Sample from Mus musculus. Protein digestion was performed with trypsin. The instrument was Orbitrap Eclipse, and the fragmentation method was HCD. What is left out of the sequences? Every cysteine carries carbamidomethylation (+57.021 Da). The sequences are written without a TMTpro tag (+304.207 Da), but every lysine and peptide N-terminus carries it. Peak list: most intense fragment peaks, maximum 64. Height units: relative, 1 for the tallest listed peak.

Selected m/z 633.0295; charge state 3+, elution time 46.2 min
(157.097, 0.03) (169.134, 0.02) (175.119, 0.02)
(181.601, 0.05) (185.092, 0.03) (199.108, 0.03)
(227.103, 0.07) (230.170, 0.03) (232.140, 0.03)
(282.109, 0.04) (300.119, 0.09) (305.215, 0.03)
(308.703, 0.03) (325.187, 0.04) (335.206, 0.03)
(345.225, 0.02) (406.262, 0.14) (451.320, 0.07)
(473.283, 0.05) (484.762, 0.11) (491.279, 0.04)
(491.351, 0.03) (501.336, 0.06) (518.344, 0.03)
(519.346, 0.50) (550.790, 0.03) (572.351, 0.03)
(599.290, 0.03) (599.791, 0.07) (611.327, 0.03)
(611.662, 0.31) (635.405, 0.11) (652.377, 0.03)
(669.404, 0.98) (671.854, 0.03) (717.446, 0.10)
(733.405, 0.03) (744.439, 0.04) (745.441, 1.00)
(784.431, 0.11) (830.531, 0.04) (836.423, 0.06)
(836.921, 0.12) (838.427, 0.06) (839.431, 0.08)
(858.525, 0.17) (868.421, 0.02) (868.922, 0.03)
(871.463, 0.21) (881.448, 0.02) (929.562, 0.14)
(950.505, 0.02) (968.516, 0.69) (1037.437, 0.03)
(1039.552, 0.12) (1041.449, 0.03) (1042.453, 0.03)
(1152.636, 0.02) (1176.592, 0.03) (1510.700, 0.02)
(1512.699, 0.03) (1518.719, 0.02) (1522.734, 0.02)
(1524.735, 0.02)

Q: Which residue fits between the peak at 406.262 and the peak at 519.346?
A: Gap of 113.084 observed, consistent with residue mass 113.084 for leucine or isoleucine (L/I).

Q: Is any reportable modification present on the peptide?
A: No, none to report.

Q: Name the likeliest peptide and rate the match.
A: TLPEIAPSDPVQIGR (prob. 99%)

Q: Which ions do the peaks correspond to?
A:
m/z 157.097: int. PS-CO
m/z 175.119: y1
m/z 185.092: int. PS
m/z 199.108: int. PE-CO
m/z 227.103: int. PE
m/z 232.140: y2
m/z 282.109: int. PSD-H2O
m/z 300.119: int. PSD
m/z 305.215: intact tag
m/z 325.187: int. PVQ
m/z 335.206: y6++
m/z 345.225: y3
m/z 406.262: b1
m/z 473.283: y4
m/z 484.762: y9++
m/z 491.351: a2
m/z 501.336: b2-H2O
m/z 519.346: b2
m/z 572.351: y5
m/z 652.377: y6-NH3
m/z 669.404: y6
m/z 717.446: a4
m/z 745.441: b4
m/z 784.431: y7
m/z 830.531: a5
m/z 858.525: b5
m/z 871.463: y8
m/z 929.562: b6
m/z 950.505: y9-H2O
m/z 968.516: y9
m/z 1039.552: y10
m/z 1152.636: y11